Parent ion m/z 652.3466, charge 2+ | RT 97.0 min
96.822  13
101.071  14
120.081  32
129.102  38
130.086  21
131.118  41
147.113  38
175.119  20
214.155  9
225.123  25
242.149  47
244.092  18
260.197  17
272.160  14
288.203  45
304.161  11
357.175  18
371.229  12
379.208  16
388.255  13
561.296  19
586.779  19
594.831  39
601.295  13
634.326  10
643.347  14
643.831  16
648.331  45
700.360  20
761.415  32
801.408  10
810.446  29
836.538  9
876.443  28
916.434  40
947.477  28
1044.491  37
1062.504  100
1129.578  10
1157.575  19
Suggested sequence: DRVTEVTDQLK
Estimated probability: 0.99
Chemical formula: C54H94N16O21 | Calculated monoisotopic mass: 1302.6779 Da | Explained intensity: 38% | Backbone bonds with an ion: 7 of 10 | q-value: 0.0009 | Neutral mass: 1302.679 Da
Peak identities: y(1) (147.113); y(2) (260.197); y(3) (388.255); y(10)^2+ (594.831); b(5) (601.295); b(6) (700.360); b(7) (801.408); b(8) (916.434); b(9) (1044.491); b(10) (1157.575); y(1)-18 (129.102); y(1)-17 (130.086); y(3)-17 (371.229); a(10) (1129.578); prec-17^2+ (643.831); DQL internal (357.175); immonium Q (101.071)

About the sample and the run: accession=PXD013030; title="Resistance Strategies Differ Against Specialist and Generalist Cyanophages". Recorded for this sample: organism: Synechococcus; treatment: cyanophage infection. The proteins were cleaved with trypsin. MS2 spectra: HCD, acquired on Q Exactive.